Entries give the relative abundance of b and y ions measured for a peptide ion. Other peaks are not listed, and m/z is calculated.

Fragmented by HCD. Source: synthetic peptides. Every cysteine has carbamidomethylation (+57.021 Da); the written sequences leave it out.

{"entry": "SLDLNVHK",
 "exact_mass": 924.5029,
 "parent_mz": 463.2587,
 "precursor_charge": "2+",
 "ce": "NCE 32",
 "mz_array": [147.113, 201.123, 284.172, 305.687, 316.150, 363.201, 383.240, 419.743, 497.283, 543.277, 610.367, 642.346, 725.394, 838.478],
 "intensity_array": [9, 50, 56, 4, 23, 10, 11, 10, 20, 1, 28, 1, 100, 3],
 "annotation": ["y1", "b2", "y2", "y5(2+)", "b3", "y6(2+)", "y3", "y7(2+)", "y4", "b5", "y5", "b6", "y6", "y7"]}

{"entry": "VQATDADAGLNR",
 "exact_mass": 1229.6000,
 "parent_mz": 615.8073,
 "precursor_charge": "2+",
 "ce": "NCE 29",
 "mz_array": [175.119, 228.134, 289.162, 299.171, 400.219, 402.246, 459.267, 515.246, 530.305, 566.273, 645.331, 716.369, 831.396, 932.443, 1003.480, 1131.539],
 "intensity_array": [3, 51, 3, 13, 2, 1, 8, 1, 19, 3, 13, 18, 21, 35, 100, 1],
 "annotation": ["y1", "b2", "y2", "b3", "b4", "y3", "y4", "b5", "y5", "y11(2+)", "y6", "y7", "y8", "y9", "y10", "y11"]}

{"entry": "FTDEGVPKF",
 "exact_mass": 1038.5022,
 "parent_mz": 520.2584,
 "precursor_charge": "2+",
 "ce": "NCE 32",
 "mz_array": [166.086, 249.123, 294.181, 364.150, 391.234, 490.302, 547.324, 550.214, 676.366, 791.393, 874.430, 892.441],
 "intensity_array": [5, 13, 13, 5, 100, 2, 9, 2, 8, 24, 3, 17],
 "annotation": ["y1", "b2", "y2", "b3", "y3", "y4", "y5", "b5", "y6", "y7", "b8", "y8"]}

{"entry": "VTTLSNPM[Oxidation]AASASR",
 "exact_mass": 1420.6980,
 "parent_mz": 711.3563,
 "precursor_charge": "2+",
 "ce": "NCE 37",
 "mz_array": [175.119, 201.123, 262.151, 302.171, 333.188, 403.695, 420.220, 491.257, 562.294, 616.330, 709.330, 806.383, 920.425, 1007.457, 1120.542, 1221.589],
 "intensity_array": [11, 18, 7, 12, 7, 46, 21, 19, 32, 2, 11, 100, 21, 40, 9, 5],
 "annotation": ["y1", "b2", "y2", "b3", "y3", "y8(2+)", "y4", "y5", "y6", "b6", "y7", "y8", "y9", "y10", "y11", "y12"]}

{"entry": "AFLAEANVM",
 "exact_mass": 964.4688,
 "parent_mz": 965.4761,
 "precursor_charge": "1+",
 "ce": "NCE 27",
 "mz_array": [219.113, 249.127, 332.197, 403.234, 434.207, 532.277, 603.314, 634.286, 717.357, 747.371, 816.425],
 "intensity_array": [24, 6, 62, 43, 6, 57, 54, 5, 52, 7, 100],
 "annotation": ["b2", "y2", "b3", "b4", "y4", "b5", "b6", "y6", "b7", "y7", "b8"]}

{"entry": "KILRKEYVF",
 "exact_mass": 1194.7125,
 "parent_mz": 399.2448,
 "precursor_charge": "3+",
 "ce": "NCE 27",
 "mz_array": [166.086, 242.186, 265.155, 384.758, 466.290, 477.774, 511.371, 515.824, 534.316, 768.509, 931.572],
 "intensity_array": [100, 2, 4, 3, 22, 5, 2, 48, 20, 4, 5],
 "annotation": ["y1", "b2", "y2", "b6(2+)", "b7(2+)", "y7(2+)", "b4", "b8(2+)", "y8(2+)", "b6", "b7"]}

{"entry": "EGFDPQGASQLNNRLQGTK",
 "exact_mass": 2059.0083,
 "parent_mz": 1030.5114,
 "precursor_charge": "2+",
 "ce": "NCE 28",
 "mz_array": [305.182, 433.241, 449.167, 674.278, 802.337, 806.432, 816.469, 863.945, 930.512, 937.479, 957.459, 965.990, 1043.596, 1258.686, 1386.745],
 "intensity_array": [3, 1, 1, 2, 3, 100, 1, 4, 3, 1, 2, 4, 1, 3, 2],
 "annotation": ["y3", "y4", "b4", "b6", "b8", "y15(2+)", "y7", "y16(2+)", "y8", "y17(2+)", "b18(2+)", "y18(2+)", "y9", "y11", "y13"]}

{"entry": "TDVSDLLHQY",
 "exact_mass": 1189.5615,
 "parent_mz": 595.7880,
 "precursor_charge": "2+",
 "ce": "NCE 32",
 "mz_array": [182.081, 217.082, 310.140, 316.150, 403.182, 447.199, 518.209, 560.283, 631.293, 673.367, 788.394, 875.426, 881.436, 974.494, 1009.495, 1089.521],
 "intensity_array": [12, 100, 10, 19, 4, 67, 3, 16, 2, 14, 20, 76, 1, 30, 1, 6],
 "annotation": ["y1", "b2", "y2", "b3", "b4", "y3", "b5", "y4", "b6", "y5", "y6", "y7", "b8", "y8", "b9", "y9"]}

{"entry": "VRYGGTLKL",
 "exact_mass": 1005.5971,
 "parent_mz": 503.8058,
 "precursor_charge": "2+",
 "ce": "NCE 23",
 "mz_array": [132.102, 256.177, 260.197, 373.281, 374.211, 438.259, 533.283, 634.331, 747.415, 751.435, 875.510],
 "intensity_array": [4, 2, 20, 2, 1, 16, 2, 12, 100, 2, 6],
 "annotation": ["y1", "b2", "y2", "y3", "b7(2+)", "b8(2+)", "b5", "b6", "b7", "y7", "b8"]}

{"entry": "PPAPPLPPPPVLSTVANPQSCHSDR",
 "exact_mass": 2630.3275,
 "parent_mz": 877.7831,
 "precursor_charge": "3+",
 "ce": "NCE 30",
 "mz_array": [175.119, 195.113, 266.150, 363.203, 377.178, 493.709, 514.237, 550.731, 573.340, 586.249, 635.783, 670.392, 674.267, 686.307, 729.823, 761.299, 767.445, 864.498, 889.358, 932.952, 981.479, 986.411, 1030.005, 1060.619, 1100.454, 1171.491, 1173.703, 1183.600, 1260.735, 1270.559, 1361.783, 1371.607, 1458.639, 1531.888, 1571.723, 1645.931],
 "intensity_array": [9, 2, 15, 4, 5, 38, 6, 12, 68, 6, 2, 19, 6, 2, 2, 19, 8, 2, 7, 6, 2, 100, 16, 64, 39, 62, 13, 2, 2, 12, 4, 8, 11, 2, 2, 4],
 "annotation": ["y1", "b2", "b3", "b4", "y3", "y8(2+)", "y4", "y9(2+)", "b6", "y10(2+)", "y11(2+)", "b7", "y5", "y12(2+)", "y13(2+)", "y6", "b8", "b9", "y7", "y17(2+)", "y18(2+)", "y8", "y19(2+)", "b11", "y9", "y10", "b12", "y22(2+)", "b13", "y11", "b14", "y12", "y13", "b16", "y14", "b17"]}

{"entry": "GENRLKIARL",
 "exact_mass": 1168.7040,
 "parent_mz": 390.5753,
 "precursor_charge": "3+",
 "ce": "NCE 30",
 "mz_array": [187.071, 229.111, 236.666, 288.203, 300.713, 349.701, 359.240, 406.243, 435.306, 457.215, 472.324, 492.327, 556.849, 570.299, 600.419, 698.394, 713.503],
 "intensity_array": [19, 5, 6, 2, 4, 2, 82, 9, 7, 32, 100, 86, 9, 18, 19, 19, 4],
 "annotation": ["b2", "b4(2+)", "y4(2+)", "y2", "y5(2+)", "b6(2+)", "y3", "b7(2+)", "y7(2+)", "b4", "y4", "y8(2+)", "y9(2+)", "b5", "y5", "b6", "y6"]}

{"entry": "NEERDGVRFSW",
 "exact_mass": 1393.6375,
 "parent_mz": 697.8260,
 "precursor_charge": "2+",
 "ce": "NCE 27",
 "mz_array": [205.097, 244.093, 292.129, 439.198, 478.731, 511.762, 529.237, 552.265, 576.283, 595.299, 595.781, 640.805, 644.263, 751.389, 800.353, 866.416, 1190.555],
 "intensity_array": [22, 11, 9, 3, 22, 27, 3, 3, 100, 9, 17, 2, 33, 37, 4, 9, 3],
 "annotation": ["y1", "b2", "y2", "y3", "b8(2+)", "y8(2+)", "b4", "b9(2+)", "y9(2+)", "y4", "b10(2+)", "y10(2+)", "b5", "y6", "b7", "y7", "b10"]}

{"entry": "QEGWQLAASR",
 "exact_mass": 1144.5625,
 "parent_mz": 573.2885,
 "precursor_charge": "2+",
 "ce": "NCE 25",
 "mz_array": [175.119, 258.108, 262.151, 315.130, 323.188, 333.188, 404.225, 416.227, 444.738, 501.209, 509.259, 517.309, 629.268, 645.368, 742.352, 813.389, 831.447, 884.426, 888.469, 1017.511],
 "intensity_array": [8, 37, 29, 8, 5, 56, 100, 6, 4, 16, 2, 99, 4, 91, 2, 2, 11, 5, 62, 7],
 "annotation": ["y1", "b2", "y2", "b3", "y6(2+)", "y3", "y4", "y7(2+)", "y8(2+)", "b4", "y9(2+)", "y5", "b5", "y6", "b6", "b7", "y7", "b8", "y8", "y9"]}

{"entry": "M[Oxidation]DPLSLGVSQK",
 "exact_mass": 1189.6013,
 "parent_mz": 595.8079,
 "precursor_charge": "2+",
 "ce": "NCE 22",
 "mz_array": [147.113, 263.070, 275.171, 360.122, 362.203, 461.272, 464.777, 473.206, 518.293, 522.290, 560.238, 631.377, 673.323, 718.409, 730.344, 829.412, 831.493, 928.546, 1043.573],
 "intensity_array": [4, 100, 2, 6, 23, 4, 80, 14, 30, 2, 8, 18, 7, 29, 3, 7, 6, 87, 4],
 "annotation": ["y1", "b2", "y2", "b3", "y3", "y4", "y9(2+)", "b4", "y5", "y10(2+)", "b5", "y6", "b6", "y7", "b7", "b8", "y8", "y9", "y10"]}